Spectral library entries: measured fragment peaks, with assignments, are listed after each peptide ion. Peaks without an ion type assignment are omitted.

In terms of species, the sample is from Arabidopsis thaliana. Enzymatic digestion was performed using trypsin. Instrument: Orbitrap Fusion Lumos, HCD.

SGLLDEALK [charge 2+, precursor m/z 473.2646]
(129.102,5412) y1-H2O
(130.086,2556) y1-NH3
(145.060,1817) b2
(147.112,5507) y1
(258.144,4053) b3
(260.197,1966) y2
(331.233,3000) y3
(460.275,2599) y4
(575.304,5804) y5
(688.387,9999) y6
Reliability: 0.99